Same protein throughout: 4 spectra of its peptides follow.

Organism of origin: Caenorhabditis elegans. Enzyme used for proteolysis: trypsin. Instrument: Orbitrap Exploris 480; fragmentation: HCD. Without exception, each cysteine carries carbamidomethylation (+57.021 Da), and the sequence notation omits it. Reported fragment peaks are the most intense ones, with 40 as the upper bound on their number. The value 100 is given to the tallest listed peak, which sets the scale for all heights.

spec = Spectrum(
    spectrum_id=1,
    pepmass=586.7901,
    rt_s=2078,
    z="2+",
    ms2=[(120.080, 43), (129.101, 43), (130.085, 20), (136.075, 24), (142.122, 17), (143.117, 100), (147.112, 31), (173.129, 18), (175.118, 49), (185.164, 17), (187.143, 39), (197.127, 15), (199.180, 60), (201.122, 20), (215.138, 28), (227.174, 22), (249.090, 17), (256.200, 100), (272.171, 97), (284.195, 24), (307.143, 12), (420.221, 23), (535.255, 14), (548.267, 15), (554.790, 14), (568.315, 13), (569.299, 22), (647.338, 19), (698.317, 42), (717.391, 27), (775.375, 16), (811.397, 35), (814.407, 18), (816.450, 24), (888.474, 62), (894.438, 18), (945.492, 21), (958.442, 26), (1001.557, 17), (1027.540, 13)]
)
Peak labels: {"129.101": "y1-H2O", "130.085": "y1-NH3", "136.075": "imm Y", "147.112": "y1", "187.143": "a2", "197.127": "b2-H2O", "215.138": "b2", "307.143": "y2", "420.221": "y3", "535.255": "y4", "554.790": "p-CH4SO++", "698.317": "y5", "811.397": "y6", "894.438": "y7-CH4SO", "958.442": "y7"}
Ranking:
  LTM[+15.9949]IYDLCK [near certain]

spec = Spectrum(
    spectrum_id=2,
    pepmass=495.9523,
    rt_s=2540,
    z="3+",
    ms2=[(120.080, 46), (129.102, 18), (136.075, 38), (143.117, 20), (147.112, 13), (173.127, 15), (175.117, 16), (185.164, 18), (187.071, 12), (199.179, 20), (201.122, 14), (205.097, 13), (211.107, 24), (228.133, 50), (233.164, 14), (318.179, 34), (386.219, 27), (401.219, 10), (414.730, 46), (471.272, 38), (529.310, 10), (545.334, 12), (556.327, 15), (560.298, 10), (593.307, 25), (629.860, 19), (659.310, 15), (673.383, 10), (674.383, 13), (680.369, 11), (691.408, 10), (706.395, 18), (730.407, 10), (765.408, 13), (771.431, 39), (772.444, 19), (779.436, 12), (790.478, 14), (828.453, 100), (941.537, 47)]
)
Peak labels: {"120.080": "imm F", "175.117": "y1", "205.097": "int. FG", "211.107": "b2-NH3", "228.133": "b2", "318.179": "int. FGI", "386.219": "y6++", "414.730": "y7++", "471.272": "y8++", "545.334": "y4", "556.327": "y10++", "629.860": "y11++", "674.383": "y5", "771.431": "y6", "828.453": "y7", "941.537": "y8"}
Ranking:
  VQFGILGPEEIKR [near certain]

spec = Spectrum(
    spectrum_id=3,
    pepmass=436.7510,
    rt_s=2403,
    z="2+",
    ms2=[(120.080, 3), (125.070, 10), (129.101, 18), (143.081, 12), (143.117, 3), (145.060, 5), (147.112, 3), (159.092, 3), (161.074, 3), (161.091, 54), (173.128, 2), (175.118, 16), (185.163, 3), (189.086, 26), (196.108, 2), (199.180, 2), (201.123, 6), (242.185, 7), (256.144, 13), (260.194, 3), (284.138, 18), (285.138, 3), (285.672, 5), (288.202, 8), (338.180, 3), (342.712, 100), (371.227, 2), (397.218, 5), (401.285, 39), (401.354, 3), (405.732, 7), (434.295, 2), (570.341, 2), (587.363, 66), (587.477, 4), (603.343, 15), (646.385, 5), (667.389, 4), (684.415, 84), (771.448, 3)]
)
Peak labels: {"159.092": "imm W", "161.091": "a2", "175.118": "y1", "189.086": "b2", "256.144": "int. PW-CO", "284.138": "int. PW", "285.672": "y4-NH3++", "288.202": "y2", "342.712": "y5++", "397.218": "int. PWL", "401.285": "y3", "570.341": "y4-NH3", "587.363": "y4", "667.389": "y5-NH3", "684.415": "y5", "771.448": "y6"}
Ranking:
  TSPWLLR [near certain]

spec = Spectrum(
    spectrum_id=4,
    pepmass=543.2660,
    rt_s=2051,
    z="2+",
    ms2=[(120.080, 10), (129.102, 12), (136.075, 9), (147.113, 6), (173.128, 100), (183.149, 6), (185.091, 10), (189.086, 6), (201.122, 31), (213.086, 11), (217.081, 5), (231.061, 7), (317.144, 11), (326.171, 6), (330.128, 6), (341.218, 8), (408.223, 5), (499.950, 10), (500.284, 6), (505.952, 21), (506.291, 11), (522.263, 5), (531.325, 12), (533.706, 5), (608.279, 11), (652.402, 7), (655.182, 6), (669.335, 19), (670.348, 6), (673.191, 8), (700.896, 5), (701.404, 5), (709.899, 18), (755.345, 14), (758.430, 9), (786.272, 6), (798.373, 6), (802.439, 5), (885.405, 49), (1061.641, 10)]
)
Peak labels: {"120.080": "imm F", "129.102": "y1-H2O", "147.113": "y1", "173.128": "a2", "189.086": "int. SE-CO", "201.122": "b2", "217.081": "int. SE", "408.223": "y3", "522.263": "y4", "669.335": "y5", "798.373": "y6", "885.405": "y7"}
Ranking:
  SLSEFNNFK [near certain]

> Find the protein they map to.
DNA-directed RNA polymerase II subunit RPB1 (ama-1, P16356).